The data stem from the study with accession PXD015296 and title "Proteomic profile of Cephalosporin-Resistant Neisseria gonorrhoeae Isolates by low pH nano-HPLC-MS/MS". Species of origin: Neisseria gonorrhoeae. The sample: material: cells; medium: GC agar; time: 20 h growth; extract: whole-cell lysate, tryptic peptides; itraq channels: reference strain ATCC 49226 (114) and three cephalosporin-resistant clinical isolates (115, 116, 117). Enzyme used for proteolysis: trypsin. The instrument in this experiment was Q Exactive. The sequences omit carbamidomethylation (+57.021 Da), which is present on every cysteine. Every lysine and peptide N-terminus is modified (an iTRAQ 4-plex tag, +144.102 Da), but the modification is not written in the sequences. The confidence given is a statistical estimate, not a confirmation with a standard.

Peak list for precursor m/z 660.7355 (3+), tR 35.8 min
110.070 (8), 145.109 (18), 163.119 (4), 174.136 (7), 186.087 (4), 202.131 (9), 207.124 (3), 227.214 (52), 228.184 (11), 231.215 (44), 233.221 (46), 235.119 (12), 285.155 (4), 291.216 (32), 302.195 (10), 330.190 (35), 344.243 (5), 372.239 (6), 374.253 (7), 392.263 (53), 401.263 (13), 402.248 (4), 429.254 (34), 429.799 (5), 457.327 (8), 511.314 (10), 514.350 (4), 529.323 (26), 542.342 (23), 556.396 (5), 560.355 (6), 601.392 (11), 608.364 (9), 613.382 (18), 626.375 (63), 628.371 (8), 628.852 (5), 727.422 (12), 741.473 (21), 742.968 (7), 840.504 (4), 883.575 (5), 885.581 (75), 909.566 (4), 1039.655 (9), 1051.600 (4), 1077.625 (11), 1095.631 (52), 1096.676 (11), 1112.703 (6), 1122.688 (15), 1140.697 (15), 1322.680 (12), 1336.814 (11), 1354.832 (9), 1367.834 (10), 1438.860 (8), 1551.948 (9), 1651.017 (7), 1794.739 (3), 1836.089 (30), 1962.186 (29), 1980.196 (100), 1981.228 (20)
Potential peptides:
1. GQVLAKPGTITPHTK - 99%
Elemental formula: C81[13C]9H154N23[15N]3O23
Intensity explained: 68%
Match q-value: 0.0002
Protein: Elongation factor Tu (tuf1, Q5F5Q8)
Position in protein: 290-304
Protein's organism: Neisseria gonorrhoeae
Neutral mass: 1979.185 Da
Order not shown by the fragments: P7-G8
Assigned peaks: {"110.070": "imm H", "145.109": "tag ion", "174.136": "a1", "202.131": "b1", "207.124": "internal-PH-CO", "235.119": "internal-PH", "291.216": "y1", "302.195": "a2", "330.190": "b2", "344.243": "internal-AK", "374.253": "y2-H2O", "392.263": "y2", "401.263": "a3", "429.254": "b3", "457.327": "internal-LAK", "511.314": "y3-H2O", "514.350": "a4", "529.323": "y3", "542.342": "b4", "556.396": "internal-VLAK", "608.364": "y4-H2O", "613.382": "b5", "626.375": "y4", "727.422": "y5", "840.504": "y6", "885.581": "b6", "1039.655": "b8", "1077.625": "y9-H2O", "1095.631": "y9", "1112.703": "a9", "1122.688": "b9-H2O", "1140.697": "b9", "1336.814": "b11-H2O", "1354.832": "b11", "1367.834": "y10", "1438.860": "y11", "1551.948": "y12", "1651.017": "y13", "1980.196": "precursor"}